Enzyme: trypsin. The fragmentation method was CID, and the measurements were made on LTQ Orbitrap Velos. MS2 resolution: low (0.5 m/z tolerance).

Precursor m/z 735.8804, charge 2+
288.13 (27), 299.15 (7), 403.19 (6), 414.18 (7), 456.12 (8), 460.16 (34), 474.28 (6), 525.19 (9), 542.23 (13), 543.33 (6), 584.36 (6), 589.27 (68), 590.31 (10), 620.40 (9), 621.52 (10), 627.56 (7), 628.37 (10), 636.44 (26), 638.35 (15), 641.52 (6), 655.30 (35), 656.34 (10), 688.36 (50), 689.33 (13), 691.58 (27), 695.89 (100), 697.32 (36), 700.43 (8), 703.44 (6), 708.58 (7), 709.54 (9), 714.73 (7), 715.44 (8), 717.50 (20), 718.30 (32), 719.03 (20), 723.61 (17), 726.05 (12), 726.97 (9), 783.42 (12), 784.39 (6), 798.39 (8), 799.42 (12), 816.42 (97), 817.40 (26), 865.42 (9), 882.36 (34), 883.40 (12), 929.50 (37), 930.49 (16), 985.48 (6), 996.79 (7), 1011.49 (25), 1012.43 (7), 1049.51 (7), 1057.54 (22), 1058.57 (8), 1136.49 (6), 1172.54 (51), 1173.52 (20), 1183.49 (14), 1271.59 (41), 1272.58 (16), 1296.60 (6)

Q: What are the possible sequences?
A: AQVDQIQVEGDLR 99%

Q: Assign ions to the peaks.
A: 288.13 (y(2)); 403.19 (y(3)); 460.16 (y(4)); 589.27 (y(5)); 688.36 (y(6)); 816.42 (y(7)); 929.50 (y(8)); 1057.54 (y(9)); 1172.54 (y(10)); 1271.59 (y(11)); 636.44 (y(11)^2+); 700.43 (y(12)^2+); 299.15 (b(3)); 414.18 (b(4)); 542.23 (b(5)); 655.30 (b(6)); 783.42 (b(7)); 882.36 (b(8)); 1011.49 (b(9)); 1183.49 (b(11)); 1296.60 (b(12)); 798.39 (y(7)-H2O); 799.42 (y(7)-NH3); 525.19 (b(5)-NH3); 638.35 (b(6)-NH3); 865.42 (b(8)-NH3); 543.33 (b(5) isotope); 590.31 (y(5) isotope); 656.34 (b(6) isotope); 689.33 (y(6) isotope); 784.39 (b(7) isotope); 817.40 (y(7) isotope); 883.40 (b(8) isotope); 930.49 (y(8) isotope); 1012.43 (b(9) isotope); 1058.57 (y(9) isotope); 1173.52 (y(10) isotope); 1272.58 (y(11) isotope)

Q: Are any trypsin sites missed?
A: None present.

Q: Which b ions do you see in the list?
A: b3, b4, b5, b6, b7, b8, b9, b11 and b12.

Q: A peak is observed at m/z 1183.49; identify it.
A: m/z 1183.49 is identified as b(11), representing the first 11 residues (AQVDQIQVEGD), charge 1+.